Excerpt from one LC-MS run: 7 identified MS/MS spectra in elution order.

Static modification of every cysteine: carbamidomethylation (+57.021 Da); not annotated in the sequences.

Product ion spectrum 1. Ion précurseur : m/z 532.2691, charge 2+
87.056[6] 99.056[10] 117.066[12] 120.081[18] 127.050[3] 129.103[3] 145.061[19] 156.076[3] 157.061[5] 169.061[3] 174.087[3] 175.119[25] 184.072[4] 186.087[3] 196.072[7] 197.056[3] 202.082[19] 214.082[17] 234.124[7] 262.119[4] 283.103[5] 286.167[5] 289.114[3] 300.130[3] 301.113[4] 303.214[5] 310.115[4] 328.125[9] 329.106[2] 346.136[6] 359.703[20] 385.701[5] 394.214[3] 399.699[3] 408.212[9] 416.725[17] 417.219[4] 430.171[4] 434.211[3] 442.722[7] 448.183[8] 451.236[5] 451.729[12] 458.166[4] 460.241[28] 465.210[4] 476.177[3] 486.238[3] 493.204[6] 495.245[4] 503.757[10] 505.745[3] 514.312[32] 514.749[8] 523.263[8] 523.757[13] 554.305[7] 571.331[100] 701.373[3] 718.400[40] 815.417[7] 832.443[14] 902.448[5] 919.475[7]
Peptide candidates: {"GSSNFGPNKR": 0.99}
Precursor mass error: +2.8 ppm
Bonds covered: 8 of 9
From protein: TonB-dependent receptor, plug (PBR_0363, D8DY14)
Order taken from the database: P7-N8
Explained peaks:
87.056[6](N immonium) 99.056[10](?) 117.066[12](a2) 120.081[18](F immonium) 127.050[3](b2-H2O) 129.103[3](?) 145.061[19](b2) 156.076[3](?) 157.061[5](?) 169.061[3](?) 174.087[3](int SN-CO) 175.119[25](y1) 184.072[4](int SN-H2O) 186.087[3](?) 196.072[7](?) 197.056[3](?) 202.082[19](int SN) 214.082[17](b3-H2O) 234.124[7](int NF-CO) 262.119[4](int NF) 283.103[5](?) 286.167[5](y5++) 289.114[3](int SSN) 300.130[3](?) 301.113[4](?) 303.214[5](y2) 310.115[4](?) 328.125[9](b4-H2O) 329.106[2](b4-NH3) 346.136[6](b4) 359.703[20](y6++) 385.701[5](?) 394.214[3](?) 399.699[3](?) 408.212[9](y7-NH3++) 416.725[17](y7++) 417.219[4](?) 430.171[4](?) 434.211[3](?) 442.722[7](?) 448.183[8](?) 451.236[5](y8-H2O++) 451.729[12](y8-NH3++) 458.166[4](?) 460.241[28](y8++) 465.210[4](a5) 476.177[3](b5-NH3) 486.238[3](?) 493.204[6](b5) 495.245[4](y9-NH3++) 503.757[10](y9++) 505.745[3](?) 514.312[32](y4) 514.749[8](?) 523.263[8](precursor-H2O++) 523.757[13](precursor-NH3++) 554.305[7](y5-NH3) 571.331[100](y5) 701.373[3](y6-NH3) 718.400[40](y6) 815.417[7](y7-NH3) 832.443[14](y7) 902.448[5](y8-NH3) 919.475[7](y8)

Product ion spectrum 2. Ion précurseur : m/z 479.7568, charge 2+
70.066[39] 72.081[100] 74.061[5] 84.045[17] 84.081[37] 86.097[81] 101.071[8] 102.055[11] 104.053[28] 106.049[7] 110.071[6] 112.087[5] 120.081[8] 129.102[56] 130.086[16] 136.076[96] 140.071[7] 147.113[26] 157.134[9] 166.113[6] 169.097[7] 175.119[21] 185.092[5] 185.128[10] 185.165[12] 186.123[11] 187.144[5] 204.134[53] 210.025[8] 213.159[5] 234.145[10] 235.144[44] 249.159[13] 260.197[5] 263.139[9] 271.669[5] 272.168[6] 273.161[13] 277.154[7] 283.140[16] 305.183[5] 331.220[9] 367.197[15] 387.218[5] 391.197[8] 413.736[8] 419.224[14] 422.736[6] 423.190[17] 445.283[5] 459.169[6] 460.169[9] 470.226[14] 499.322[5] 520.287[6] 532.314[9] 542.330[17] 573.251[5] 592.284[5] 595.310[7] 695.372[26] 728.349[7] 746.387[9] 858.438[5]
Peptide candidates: {"VYYINASK isolated at M+1": 0.98}
Bonds covered: 7 of 7
From protein: Pyruvate:ferredoxin (Flavodoxin) oxidoreductase (nifJ, D8DWJ0)
Order taken from the database: none
Explained peaks:
70.066[39](?) 72.081[100](V immonium) 74.061[5](?) 84.045[17](?) 84.081[37](K-NH3 immonium) 86.097[81](L/I immonium) 101.071[8](?) 102.055[11](?) 104.053[28](?) 106.049[7](?) 110.071[6](?) 112.087[5](?) 120.081[8](?) 129.102[56](y1-H2O) 130.086[16](y1-NH3) 136.076[96](Y immonium) 140.071[7](?) 147.113[26](y1) 157.134[9](?) 166.113[6](?) 169.097[7](?) 175.119[21](?) 185.092[5](?) 185.128[10](?) 185.165[12](?) 186.123[11](?) 187.144[5](?) 204.134[53](?) 210.025[8](?) 213.159[5](?) 234.145[10](y2) 235.144[44](a2) 249.159[13](int YI-CO) 260.197[5](?) 263.139[9](b2) 271.669[5](?) 272.168[6](?) 273.161[13](?) 277.154[7](int YI) 283.140[16](?) 305.183[5](y3) 331.220[9](?) 367.197[15](?) 387.218[5](?) 391.197[8](int YIN) 413.736[8](?) 419.224[14](y4) 422.736[6](?) 423.190[17](?) 445.283[5](?) 459.169[6](?) 460.169[9](?) 470.226[14](?) 499.322[5](?) 520.287[6](?) 532.314[9](y5) 542.330[17](?) 573.251[5](?) 592.284[5](?) 595.310[7](?) 695.372[26](y6) 728.349[7](?) 746.387[9](?) 858.438[5](y7)

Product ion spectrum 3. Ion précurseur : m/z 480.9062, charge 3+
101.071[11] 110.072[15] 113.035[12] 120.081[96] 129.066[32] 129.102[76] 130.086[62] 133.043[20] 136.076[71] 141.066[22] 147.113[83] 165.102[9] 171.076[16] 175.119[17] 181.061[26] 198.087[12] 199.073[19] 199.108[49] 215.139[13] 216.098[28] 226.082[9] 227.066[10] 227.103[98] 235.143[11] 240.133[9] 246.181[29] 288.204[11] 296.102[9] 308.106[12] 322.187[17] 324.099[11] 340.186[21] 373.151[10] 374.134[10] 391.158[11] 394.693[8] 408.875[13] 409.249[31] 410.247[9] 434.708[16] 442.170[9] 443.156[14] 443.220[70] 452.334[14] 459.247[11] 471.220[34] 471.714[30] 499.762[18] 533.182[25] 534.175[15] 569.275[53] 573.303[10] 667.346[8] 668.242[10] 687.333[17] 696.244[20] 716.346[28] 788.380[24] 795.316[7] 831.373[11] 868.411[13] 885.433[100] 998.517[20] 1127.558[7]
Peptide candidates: {"TNPELPTNNHFR isolated at M+1": 0.99}
Bonds covered: 9 of 11
From protein: Zinc-ribbon domain-containing protein (PBR_1322, D8DWR6)
Order taken from the database: T1-N2
Explained peaks:
101.071[11](?) 110.072[15](H immonium) 113.035[12](?) 120.081[96](F immonium) 129.066[32](?) 129.102[76](?) 130.086[62](?) 133.043[20](?) 136.076[71](?) 141.066[22](?) 147.113[83](?) 165.102[9](?) 171.076[16](?) 175.119[17](y1) 181.061[26](?) 198.087[12](b2-H2O) 199.073[19](b2-NH3) 199.108[49](?) 215.139[13](?) 216.098[28](b2) 226.082[9](?) 227.066[10](?) 227.103[98](?) 235.143[11](?) 240.133[9](?) 246.181[29](?) 288.204[11](?) 296.102[9](?) 308.106[12](?) 322.187[17](y2) 324.099[11](?) 340.186[21](int PEL) 373.151[10](?) 374.134[10](?) 391.158[11](?) 394.693[8](y6++) 408.875[13](y10+++) 409.249[31](?) 410.247[9](?) 434.708[16](y7-NH3++) 442.170[9](?) 443.156[14](?) 443.220[70](y7++) 452.334[14](?) 459.247[11](y3) 471.220[34](?) 471.714[30](?) 499.762[18](y8++) 533.182[25](?) 534.175[15](?) 569.275[53](?) 573.303[10](?) 667.346[8](?) 668.242[10](?) 687.333[17](y5) 696.244[20](?) 716.346[28](?) 788.380[24](y6) 795.316[7](?) 831.373[11](?) 868.411[13](y7-NH3) 885.433[100](y7) 998.517[20](y8) 1127.558[7](y9)

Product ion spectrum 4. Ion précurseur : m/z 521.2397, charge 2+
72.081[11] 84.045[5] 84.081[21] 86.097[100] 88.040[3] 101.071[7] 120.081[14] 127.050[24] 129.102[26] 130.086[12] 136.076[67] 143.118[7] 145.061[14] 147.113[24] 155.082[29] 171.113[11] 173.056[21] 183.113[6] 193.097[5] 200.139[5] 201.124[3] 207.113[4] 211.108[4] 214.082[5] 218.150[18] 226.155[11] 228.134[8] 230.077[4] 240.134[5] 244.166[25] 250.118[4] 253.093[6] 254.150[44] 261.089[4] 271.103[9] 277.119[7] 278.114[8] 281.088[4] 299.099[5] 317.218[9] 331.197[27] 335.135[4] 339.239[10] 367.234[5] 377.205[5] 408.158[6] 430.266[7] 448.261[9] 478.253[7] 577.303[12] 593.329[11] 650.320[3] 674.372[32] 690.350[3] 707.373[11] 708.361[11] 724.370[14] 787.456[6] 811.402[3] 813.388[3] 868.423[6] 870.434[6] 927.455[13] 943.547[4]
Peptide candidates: {"GDGSFEMVAK isolated at M+1": 0.99}
Bonds covered: 8 of 9
From protein: Immunogenic 75 kDa protein PG4 (PBR_1619, D8DVL3)
Order taken from the database: G1-D2
Explained peaks:
72.081[11](V immonium) 84.045[5](E-H2O immonium) 84.081[21](K-NH3 immonium) 86.097[100](?) 88.040[3](D immonium) 101.071[7](?) 120.081[14](F immonium) 127.050[24](?) 129.102[26](y1-H2O) 130.086[12](y1-NH3) 136.076[67](?) 143.118[7](?) 145.061[14](a2) 147.113[24](y1) 155.082[29](?) 171.113[11](?) 173.056[21](b2) 183.113[6](?) 193.097[5](?) 200.139[5](y2-H2O) 201.124[3](y2-NH3) 207.113[4](?) 211.108[4](?) 214.082[5](?) 218.150[18](y2) 226.155[11](?) 228.134[8](?) 230.077[4](b3) 240.134[5](?) 244.166[25](?) 250.118[4](?) 253.093[6](?) 254.150[44](?) 261.089[4](?) 271.103[9](?) 277.119[7](?) 278.114[8](?) 281.088[4](?) 299.099[5](b4-H2O) 317.218[9](y3) 331.197[27](?) 335.135[4](?) 339.239[10](?) 367.234[5](?) 377.205[5](?) 408.158[6](int FEM) 430.266[7](?) 448.261[9](y4) 478.253[7](?) 577.303[12](y5) 593.329[11](?) 650.320[3](?) 674.372[32](?) 690.350[3](?) 707.373[11](?) 708.361[11](?) 724.370[14](y6) 787.456[6](?) 811.402[3](y7) 813.388[3](?) 868.423[6](y8) 870.434[6](?) 927.455[13](?) 943.547[4](?)

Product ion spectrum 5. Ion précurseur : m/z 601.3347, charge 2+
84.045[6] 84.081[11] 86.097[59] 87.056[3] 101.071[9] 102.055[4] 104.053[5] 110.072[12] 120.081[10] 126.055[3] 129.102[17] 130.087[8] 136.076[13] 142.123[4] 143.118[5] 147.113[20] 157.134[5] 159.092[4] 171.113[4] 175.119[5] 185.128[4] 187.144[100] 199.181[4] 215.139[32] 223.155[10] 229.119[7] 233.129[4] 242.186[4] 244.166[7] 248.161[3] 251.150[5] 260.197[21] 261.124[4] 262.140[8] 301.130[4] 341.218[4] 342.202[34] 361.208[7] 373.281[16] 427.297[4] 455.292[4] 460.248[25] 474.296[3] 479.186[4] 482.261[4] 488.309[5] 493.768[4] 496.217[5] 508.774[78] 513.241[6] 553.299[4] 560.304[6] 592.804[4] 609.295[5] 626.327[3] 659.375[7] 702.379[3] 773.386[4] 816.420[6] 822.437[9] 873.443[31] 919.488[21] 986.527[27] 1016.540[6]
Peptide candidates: {"TIIGNNNIVDK isolated at M+1": 0.99}
Bonds covered: 8 of 10
From protein: Uncharacterized protein (PBR_1497, D8DTR3)
Order taken from the database: T1-I2
Explained peaks:
84.045[6](?) 84.081[11](K-NH3 immonium) 86.097[59](L/I immonium) 87.056[3](N immonium) 101.071[9](?) 102.055[4](?) 104.053[5](?) 110.072[12](?) 120.081[10](?) 126.055[3](?) 129.102[17](y1-H2O) 130.087[8](y1-NH3) 136.076[13](?) 142.123[4](?) 143.118[5](int IG-CO) 147.113[20](y1) 157.134[5](?) 159.092[4](?) 171.113[4](int IG) 175.119[5](?) 185.128[4](?) 187.144[100](a2) 199.181[4](?) 215.139[32](b2) 223.155[10](?) 229.119[7](?) 233.129[4](?) 242.186[4](?) 244.166[7](?) 248.161[3](?) 251.150[5](?) 260.197[21](?) 261.124[4](?) 262.140[8](y2) 301.130[4](?) 341.218[4](?) 342.202[34](?) 361.208[7](y3) 373.281[16](?) 427.297[4](?) 455.292[4](?) 460.248[25](?) 474.296[3](y4) 479.186[4](?) 482.261[4](b5-NH3) 488.309[5](?) 493.768[4](y9++) 496.217[5](?) 508.774[78](?) 513.241[6](?) 553.299[4](?) 560.304[6](?) 592.804[4](?) 609.295[5](?) 626.327[3](?) 659.375[7](?) 702.379[3](y6) 773.386[4](?) 816.420[6](y7) 822.437[9](?) 873.443[31](y8) 919.488[21](?) 986.527[27](y9) 1016.540[6](?)

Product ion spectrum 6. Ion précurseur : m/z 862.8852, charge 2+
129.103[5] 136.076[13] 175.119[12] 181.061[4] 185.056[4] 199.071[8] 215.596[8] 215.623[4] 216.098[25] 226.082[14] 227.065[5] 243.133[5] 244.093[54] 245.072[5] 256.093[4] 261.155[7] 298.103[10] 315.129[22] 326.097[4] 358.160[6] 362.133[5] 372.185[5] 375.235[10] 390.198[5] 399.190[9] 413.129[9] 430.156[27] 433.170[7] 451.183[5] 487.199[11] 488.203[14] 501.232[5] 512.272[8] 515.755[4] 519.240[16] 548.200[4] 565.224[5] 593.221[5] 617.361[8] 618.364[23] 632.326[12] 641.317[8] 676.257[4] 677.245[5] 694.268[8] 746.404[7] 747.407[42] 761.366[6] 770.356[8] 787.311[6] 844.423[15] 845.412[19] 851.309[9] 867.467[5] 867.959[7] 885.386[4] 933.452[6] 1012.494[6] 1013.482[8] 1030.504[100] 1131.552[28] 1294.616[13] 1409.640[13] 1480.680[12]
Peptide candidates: {"NEADYTPATEIEENK isolated at M+1": 0.99}
Bonds covered: 11 of 14
From protein: Putative outer membrane protein (PBR_0630, D8DZM3)
Order taken from the database: N1-E2, A8-T9, N14-K15
Explained peaks:
129.103[5](y1-H2O) 136.076[13](Y immonium) 175.119[12](?) 181.061[4](?) 185.056[4](?) 199.071[8](?) 215.596[8](?) 215.623[4](?) 216.098[25](a2) 226.082[14](b2-H2O) 227.065[5](b2-NH3) 243.133[5](int EI) 244.093[54](b2) 245.072[5](?) 256.093[4](?) 261.155[7](y2) 298.103[10](b3-NH3) 315.129[22](b3) 326.097[4](?) 358.160[6](?) 362.133[5](?) 372.185[5](y3-H2O) 375.235[10](?) 390.198[5](y3) 399.190[9](int PATE) 413.129[9](b4-NH3) 430.156[27](b4) 433.170[7](?) 451.183[5](int ADYT) 487.199[11](?) 488.203[14](?) 501.232[5](y4-H2O) 512.272[8](int PATEI) 515.755[4](y9++) 519.240[16](y4) 548.200[4](?) 565.224[5](a5) 593.221[5](b5) 617.361[8](?) 618.364[23](?) 632.326[12](y5) 641.317[8](int PATEIE) 676.257[4](b6-H2O) 677.245[5](b6-NH3) 694.268[8](b6) 746.404[7](?) 747.407[42](?) 761.366[6](y6) 770.356[8](?) 787.311[6](?) 844.423[15](?) 845.412[19](?) 851.309[9](?) 867.467[5](?) 867.959[7](?) 885.386[4](?) 933.452[6](y8) 1012.494[6](y9-H2O) 1013.482[8](y9-NH3) 1030.504[100](y9) 1131.552[28](y10) 1294.616[13](y11) 1409.640[13](y12) 1480.680[12](y13)

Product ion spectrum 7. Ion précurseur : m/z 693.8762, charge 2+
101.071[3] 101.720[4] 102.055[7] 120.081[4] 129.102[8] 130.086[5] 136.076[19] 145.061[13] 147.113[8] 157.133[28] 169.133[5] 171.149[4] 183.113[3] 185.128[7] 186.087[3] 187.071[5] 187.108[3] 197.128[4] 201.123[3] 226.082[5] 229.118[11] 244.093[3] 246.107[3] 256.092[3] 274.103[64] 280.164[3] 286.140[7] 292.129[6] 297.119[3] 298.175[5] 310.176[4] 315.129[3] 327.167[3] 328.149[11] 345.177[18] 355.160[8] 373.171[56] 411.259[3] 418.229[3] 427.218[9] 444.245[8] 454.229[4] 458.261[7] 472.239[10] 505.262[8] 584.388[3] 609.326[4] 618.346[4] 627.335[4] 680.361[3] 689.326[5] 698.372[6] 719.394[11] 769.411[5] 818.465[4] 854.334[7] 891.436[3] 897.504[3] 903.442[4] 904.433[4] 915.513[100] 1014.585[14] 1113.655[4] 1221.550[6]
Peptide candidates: {"SGEVVPVTLSEAAK": 0.99}
Precursor mass error: -1.7 ppm
Bonds covered: 10 of 13
From protein: Putative lipoprotein (PBR_1964, D8DWD4)
Order taken from the database: S1-G2, E11-A13
Explained peaks:
101.071[3](?) 101.720[4](?) 102.055[7](E immonium) 120.081[4](?) 129.102[8](y1-H2O) 130.086[5](y1-NH3) 136.076[19](?) 145.061[13](b2) 147.113[8](y1) 157.133[28](?) 169.133[5](int VP-CO) 171.149[4](?) 183.113[3](?) 185.128[7](?) 186.087[3](?) 187.071[5](int GE) 187.108[3](?) 197.128[4](int VP) 201.123[3](y2-NH3) 226.082[5](?) 229.118[11](int EV) 244.093[3](?) 246.107[3](a3) 256.092[3](b3-H2O) 274.103[64](b3) 280.164[3](int PVT-H2O) 286.140[7](int GEV) 292.129[6](?) 297.119[3](?) 298.175[5](int PVT) 310.176[4](?) 315.129[3](?) 327.167[3](?) 328.149[11](?) 345.177[18](a4) 355.160[8](b4-H2O) 373.171[56](b4) 411.259[3](int PVTL) 418.229[3](y4) 427.218[9](?) 444.245[8](a5) 454.229[4](b5-H2O) 458.261[7](y9++) 472.239[10](b5) 505.262[8](y5) 584.388[3](?) 609.326[4](?) 618.346[4](y6) 627.335[4](int PVTLSE) 680.361[3](?) 689.326[5](?) 698.372[6](?) 719.394[11](y7) 769.411[5](b8) 818.465[4](y8) 854.334[7](?) 891.436[3](?) 897.504[3](y9-H2O) 903.442[4](?) 904.433[4](?) 915.513[100](y9) 1014.585[14](y10) 1113.655[4](y11) 1221.550[6](?)

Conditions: Source organism: Segatella baroniae B14. The sample: strain: B14; material: cells; medium: M2-B. Proteins were proteolysed with trypsin. The spectra come from Q Exactive HF, and fragmentation was by HCD.